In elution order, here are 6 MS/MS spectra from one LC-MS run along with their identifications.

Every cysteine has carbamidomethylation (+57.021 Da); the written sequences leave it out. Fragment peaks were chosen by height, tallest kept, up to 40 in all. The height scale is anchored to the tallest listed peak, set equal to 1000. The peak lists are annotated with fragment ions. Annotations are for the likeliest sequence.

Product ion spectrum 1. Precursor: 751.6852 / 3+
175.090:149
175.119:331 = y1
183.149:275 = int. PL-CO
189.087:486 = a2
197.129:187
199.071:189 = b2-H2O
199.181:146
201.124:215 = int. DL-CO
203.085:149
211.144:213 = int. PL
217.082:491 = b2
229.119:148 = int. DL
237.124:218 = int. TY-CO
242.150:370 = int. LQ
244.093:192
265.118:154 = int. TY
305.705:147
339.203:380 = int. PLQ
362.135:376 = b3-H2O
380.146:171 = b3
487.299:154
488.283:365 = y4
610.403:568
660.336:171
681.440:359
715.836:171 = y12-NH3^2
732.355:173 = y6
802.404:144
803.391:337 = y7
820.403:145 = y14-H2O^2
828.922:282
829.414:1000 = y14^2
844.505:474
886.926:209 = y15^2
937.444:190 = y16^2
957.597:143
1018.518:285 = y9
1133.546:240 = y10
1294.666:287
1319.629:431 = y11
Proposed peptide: DTYTDPLQWDSKAEDLAQ[Deamidated]R (confidence 0.95)
Calculated mass: 2252.0233 Da; Backbone bonds with an ion: 11 of 18; Observed mass: 2252.034 Da; Order not fixed by the main ion series: D1-T2, P6-Q8, S11-K12, E14-D15, L16-Q18

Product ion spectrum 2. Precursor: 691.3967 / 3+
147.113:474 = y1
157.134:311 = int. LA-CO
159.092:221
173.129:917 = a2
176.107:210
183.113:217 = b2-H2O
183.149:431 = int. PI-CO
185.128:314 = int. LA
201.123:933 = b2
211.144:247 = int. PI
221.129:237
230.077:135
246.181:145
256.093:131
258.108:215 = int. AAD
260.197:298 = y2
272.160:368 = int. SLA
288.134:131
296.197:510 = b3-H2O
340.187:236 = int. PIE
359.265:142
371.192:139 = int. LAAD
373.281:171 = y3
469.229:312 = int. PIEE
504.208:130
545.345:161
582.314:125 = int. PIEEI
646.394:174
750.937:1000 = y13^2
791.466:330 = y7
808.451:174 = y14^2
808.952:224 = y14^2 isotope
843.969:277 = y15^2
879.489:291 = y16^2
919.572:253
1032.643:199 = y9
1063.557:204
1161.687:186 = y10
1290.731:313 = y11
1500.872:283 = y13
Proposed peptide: ISLAADPIEEIKVGFDILK with an M+1 precursor (confidence 0.99)
Calculated mass: 2070.1613 Da; Backbone bonds with an ion: 12 of 18; Observed mass: 2071.168 Da (M+1 peak); Order not fixed by the main ion series: I1-S2, P7-I8, I11-K12, V13-D16

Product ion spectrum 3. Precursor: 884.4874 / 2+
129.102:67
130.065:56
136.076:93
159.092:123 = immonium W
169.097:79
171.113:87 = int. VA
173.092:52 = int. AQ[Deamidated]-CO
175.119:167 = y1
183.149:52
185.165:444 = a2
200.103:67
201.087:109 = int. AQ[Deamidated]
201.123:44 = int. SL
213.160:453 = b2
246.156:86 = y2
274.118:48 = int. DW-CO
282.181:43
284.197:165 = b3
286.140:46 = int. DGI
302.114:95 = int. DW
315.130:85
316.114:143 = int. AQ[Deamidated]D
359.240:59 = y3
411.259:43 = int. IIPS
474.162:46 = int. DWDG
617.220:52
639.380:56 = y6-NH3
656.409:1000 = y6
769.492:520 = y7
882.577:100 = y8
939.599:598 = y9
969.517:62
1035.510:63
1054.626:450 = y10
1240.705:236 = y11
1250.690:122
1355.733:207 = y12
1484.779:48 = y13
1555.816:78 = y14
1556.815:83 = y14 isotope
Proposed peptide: IVAQ[Deamidated]DWDGIIPSLLAR (confidence 0.99)
Calculated mass: 1766.9567 Da; Backbone bonds with an ion: 12 of 15; Observed mass: 1766.960 Da; Order not fixed by the main ion series: I1-V2, P11-L13

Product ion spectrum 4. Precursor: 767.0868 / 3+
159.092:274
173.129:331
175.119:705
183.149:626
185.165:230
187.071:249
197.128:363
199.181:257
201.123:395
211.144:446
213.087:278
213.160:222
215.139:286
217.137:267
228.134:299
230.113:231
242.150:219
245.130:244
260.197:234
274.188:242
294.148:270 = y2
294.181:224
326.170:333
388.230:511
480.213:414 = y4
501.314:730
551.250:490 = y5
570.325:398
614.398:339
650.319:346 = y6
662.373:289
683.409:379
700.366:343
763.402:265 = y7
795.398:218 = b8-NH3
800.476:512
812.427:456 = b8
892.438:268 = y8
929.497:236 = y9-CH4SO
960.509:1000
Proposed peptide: LGSNNVQVILGPLTEIVAGEM[Oxidation]K with an M+1 precursor (confidence 0.90)
Calculated mass: 2297.2301 Da; Backbone bonds with an ion: 7 of 21; Observed mass: 2298.239 Da (M+1 peak); Order not fixed by the main ion series: L1-V8, I9-T14, G19-E20, M21-K22

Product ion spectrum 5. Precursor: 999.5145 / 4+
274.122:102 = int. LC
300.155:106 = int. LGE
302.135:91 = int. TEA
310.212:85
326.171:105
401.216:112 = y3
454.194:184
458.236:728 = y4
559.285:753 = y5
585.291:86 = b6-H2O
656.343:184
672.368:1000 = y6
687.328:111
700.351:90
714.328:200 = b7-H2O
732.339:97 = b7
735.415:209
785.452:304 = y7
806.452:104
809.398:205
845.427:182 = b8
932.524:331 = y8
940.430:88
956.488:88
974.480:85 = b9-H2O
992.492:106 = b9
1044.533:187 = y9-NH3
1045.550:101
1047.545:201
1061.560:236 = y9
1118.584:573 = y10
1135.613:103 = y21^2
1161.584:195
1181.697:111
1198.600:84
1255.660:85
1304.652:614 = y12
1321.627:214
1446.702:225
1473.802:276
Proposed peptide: STTEALELFLGNAGTAM[Oxidation]RPLAAALCLGEGEFILTGEPR with an M+2 precursor (confidence 0.85)
Calculated mass: 3992.0023 Da; Backbone bonds with an ion: 13 of 37; Observed mass: 3994.029 Da (M+2 peak); Order not fixed by the main ion series: S1-E7, L10-M17, R18-L26, G27-E28, E36-R38

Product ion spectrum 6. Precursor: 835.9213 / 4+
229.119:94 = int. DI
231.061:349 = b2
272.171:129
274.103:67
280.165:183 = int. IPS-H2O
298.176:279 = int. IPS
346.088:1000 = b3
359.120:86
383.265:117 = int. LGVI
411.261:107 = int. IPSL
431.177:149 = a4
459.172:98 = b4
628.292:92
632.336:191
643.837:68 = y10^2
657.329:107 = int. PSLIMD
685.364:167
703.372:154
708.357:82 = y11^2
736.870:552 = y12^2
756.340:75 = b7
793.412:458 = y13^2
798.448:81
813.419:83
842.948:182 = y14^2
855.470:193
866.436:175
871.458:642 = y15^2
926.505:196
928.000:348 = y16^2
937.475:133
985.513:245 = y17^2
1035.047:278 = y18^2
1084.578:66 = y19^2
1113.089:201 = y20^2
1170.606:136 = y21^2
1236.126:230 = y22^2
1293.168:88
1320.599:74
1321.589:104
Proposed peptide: DDDIPSLIMDGVVDLGVIGENELEEVRLER with an M+1 precursor (confidence 0.99)
Calculated mass: 3338.6552 Da; Backbone bonds with an ion: 17 of 29; Observed mass: 3339.656 Da (M+1 peak); Order not fixed by the main ion series: P5-L7, N21-R30

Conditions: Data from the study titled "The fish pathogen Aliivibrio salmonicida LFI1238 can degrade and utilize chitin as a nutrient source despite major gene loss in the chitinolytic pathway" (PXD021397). The specimen is from Aliivibrio salmonicida LFI1238. The digestion used trypsin. How were the spectra acquired? On Q Exactive, using HCD.